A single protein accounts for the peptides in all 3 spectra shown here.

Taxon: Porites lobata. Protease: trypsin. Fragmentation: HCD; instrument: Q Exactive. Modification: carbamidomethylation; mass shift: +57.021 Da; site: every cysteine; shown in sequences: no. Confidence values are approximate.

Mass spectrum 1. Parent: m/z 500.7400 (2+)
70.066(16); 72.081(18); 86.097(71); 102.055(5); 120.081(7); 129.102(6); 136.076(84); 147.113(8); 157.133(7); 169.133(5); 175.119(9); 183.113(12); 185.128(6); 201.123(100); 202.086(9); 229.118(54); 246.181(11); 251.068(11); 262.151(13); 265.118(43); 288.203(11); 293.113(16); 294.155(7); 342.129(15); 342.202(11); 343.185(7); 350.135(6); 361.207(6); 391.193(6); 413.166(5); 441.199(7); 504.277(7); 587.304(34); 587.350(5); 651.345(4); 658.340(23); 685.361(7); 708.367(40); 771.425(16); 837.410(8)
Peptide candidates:
1. YEGFLESR (99%)
Fragment annotation: Imm-L/I (86.097) | Imm-E (102.055) | Imm-F (120.081) | Imm-Y (136.076) | y1 (175.119) | y2 (262.151) | a2 (265.118) | b2 (293.113) | b3 (350.135) | y3 (391.193) | y4 (504.277) | y5 (651.345) | y6 (708.367) | y7 (837.410)
Likely also present: DLLAPEDVK, charge 2, m/z 500.27; its peaks: y1 (147.113) | b2 (229.118) | y2 (246.181) | b3 (342.202) | y3 (361.207) | y5 (587.304) | y6 (658.340) | y7 (771.425)

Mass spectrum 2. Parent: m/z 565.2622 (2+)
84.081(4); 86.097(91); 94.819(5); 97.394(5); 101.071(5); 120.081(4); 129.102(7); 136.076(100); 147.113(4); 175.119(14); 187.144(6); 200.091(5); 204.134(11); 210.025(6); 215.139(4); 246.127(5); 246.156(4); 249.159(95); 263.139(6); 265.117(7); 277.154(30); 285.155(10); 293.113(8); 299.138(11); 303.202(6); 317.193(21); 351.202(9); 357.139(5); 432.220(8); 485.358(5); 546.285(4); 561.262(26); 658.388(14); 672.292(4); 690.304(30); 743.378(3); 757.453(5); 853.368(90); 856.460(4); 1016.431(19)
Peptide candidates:
1. IYYEEDAAR (99%)
Fragment annotation: Imm-L/I (86.097) | Imm-Y (136.076) | y1 (175.119) | y2 (246.156) | a2 (249.159) | int YE-CO (265.117) | b2 (277.154) | int YE (293.113) | y3 (317.193) | y4 (432.220) | y5 (561.262) | y6-H2O (672.292) | y6 (690.304) | y7 (853.368) | y8 (1016.431)

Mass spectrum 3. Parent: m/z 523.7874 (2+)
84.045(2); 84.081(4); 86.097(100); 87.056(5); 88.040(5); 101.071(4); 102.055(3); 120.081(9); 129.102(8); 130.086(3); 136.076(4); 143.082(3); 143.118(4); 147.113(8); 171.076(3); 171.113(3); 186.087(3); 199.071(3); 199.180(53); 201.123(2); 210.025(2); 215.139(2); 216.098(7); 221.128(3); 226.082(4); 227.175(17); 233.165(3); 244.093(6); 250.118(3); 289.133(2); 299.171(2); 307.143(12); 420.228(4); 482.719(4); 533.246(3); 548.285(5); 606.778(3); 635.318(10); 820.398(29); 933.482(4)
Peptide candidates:
1. ILGQSGAICK (99%)
Fragment annotation: Imm-Q-NH3 (84.045) | Imm-K-NH3 (84.081) | Imm-L/I (86.097) | Imm-Q (101.071) | y1-H2O (129.102) | y1-NH3 (130.086) | int LG-CO (143.118) | y1 (147.113) | int LG (171.113) | int GQ (186.087) | a2 (199.180) | int QS (216.098) | b2 (227.175) | y2-H2O (289.133) | int LGQ (299.171) | y2 (307.143) | y3 (420.228) | y5 (548.285) | y6 (635.318) | y8 (820.398) | y9 (933.482)

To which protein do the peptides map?
Glutathione S-transferase (PLOB_00001182, A0ABN8Q261).

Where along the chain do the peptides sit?
ILGQSGAICK (249-258), IYYEEDAAR (294-302), YEGFLESR (322-329).

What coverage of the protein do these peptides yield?
They cover 7% of the protein, 27 of its 398 residues.